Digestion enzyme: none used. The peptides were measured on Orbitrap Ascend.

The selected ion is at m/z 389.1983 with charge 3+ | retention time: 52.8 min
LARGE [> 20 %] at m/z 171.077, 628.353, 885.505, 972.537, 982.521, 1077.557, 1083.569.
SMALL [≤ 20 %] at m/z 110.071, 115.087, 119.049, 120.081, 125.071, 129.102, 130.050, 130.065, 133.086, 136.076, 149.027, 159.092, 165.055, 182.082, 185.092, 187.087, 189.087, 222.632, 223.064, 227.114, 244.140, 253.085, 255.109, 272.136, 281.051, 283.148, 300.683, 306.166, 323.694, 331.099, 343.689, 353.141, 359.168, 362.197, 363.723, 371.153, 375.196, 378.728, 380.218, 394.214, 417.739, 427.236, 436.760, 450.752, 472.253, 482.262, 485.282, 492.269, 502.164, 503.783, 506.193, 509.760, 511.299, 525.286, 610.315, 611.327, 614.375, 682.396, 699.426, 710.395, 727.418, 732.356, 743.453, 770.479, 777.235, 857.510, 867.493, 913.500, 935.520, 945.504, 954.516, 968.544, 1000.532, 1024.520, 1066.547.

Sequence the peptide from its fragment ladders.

The precursor m/z of 389.1983 at charge 3+ translates to a neutral mass of 1164.573 Da.

b fragments, read from the N-terminus, starting with one proton (1.007):
b2 272.136: +271.129 = a gap that could be D + R
b3 359.168: +87.032 = S
b4 472.253: +113.085 = L/I
b5 628.353: +156.100 = R
b6 727.418: +99.065 = V
b7 913.500: +186.082 = W
b8 1000.532: +87.032 = S
The whole peptide (MH+ - H2O) lies 147.04 above the last b ion, matching M(+15.99)

Combined: {271.129}SLRVWSM[Oxidation]. These steps give only the mass of each gap. I and L are not distinguished.

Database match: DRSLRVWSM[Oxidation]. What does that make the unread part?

- DR: calculated 271.128, observed 271.129
The whole peptide comes to 1164.571 Da, against 1164.573 measured.

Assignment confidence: high
Matched peaks:
a7	885.51
a8	972.54
b5	628.35
b8-H2O	982.52
b7	913.50
b8	1000.53
b6	727.42
a6	699.43
Imm-W	159.09
b6-NH3	710.40
y2-CH4SO	189.09
b5-NH3	611.33
b4	472.25
a2	244.14
b2-NH3	255.11
y2	253.09
b3	359.17
b2	272.14
b5-NH3++	306.17